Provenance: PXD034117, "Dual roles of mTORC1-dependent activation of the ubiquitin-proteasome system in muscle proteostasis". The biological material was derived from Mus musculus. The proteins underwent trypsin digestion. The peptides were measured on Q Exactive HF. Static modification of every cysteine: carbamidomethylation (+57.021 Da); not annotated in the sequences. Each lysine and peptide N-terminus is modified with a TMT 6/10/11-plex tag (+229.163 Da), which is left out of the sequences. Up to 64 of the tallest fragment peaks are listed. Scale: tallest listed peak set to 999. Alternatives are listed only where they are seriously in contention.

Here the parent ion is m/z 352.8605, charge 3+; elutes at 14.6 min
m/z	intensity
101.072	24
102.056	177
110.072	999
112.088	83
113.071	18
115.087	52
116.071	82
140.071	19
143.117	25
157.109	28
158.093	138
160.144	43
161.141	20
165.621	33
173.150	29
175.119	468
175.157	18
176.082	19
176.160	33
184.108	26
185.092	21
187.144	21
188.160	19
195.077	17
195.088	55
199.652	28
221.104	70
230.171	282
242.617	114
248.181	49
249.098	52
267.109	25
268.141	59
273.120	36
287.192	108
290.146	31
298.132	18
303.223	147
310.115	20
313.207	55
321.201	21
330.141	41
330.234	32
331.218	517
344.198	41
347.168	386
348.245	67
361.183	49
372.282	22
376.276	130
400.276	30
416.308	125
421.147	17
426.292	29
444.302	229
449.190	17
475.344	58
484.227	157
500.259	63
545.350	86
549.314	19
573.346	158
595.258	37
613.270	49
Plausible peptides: {"TIEHGDR": "almost certain, 99%"}
Elemental formula: C41[13C]4H74N13[15N]O15
Monoisotopic mass: 1055.5563 Da
Precursor mass error: +3.2 ppm
Intensity explained: 76%
Cleavages seen: 6 of 6
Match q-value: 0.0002
Source protein: E3 ubiquitin-protein ligase RNF123 (Rnf123, Q5XPI3)
Location: 848-854
Protein's organism: Mus musculus
Peak identities: Imm-H = 110.072; b_1 = 331.218; y_1 = 175.119; y_3 = 347.168; intact tag = 230.171; b_2 = 444.302; Imm-E = 102.056; b_3 = 573.346; y_4 = 484.227; a_1 = 303.223; y_1-NH3 = 158.093; a_2 = 416.308; y_4²⁺ = 242.617; a_3 = 545.350; Imm-R-NH3 = 112.088; int(HG) = 195.088; int(EH-H2O) = 249.098; y_5 = 613.270; y_3-NH3 = 330.141; y_5-H2O = 595.258; y_2-NH3 = 273.120; y_2 = 290.146; b_2-H2O = 426.292; y_1-H2O = 157.109; int(EH) = 267.109; int(HGD) = 310.115; y_5-H2O²⁺ = 298.132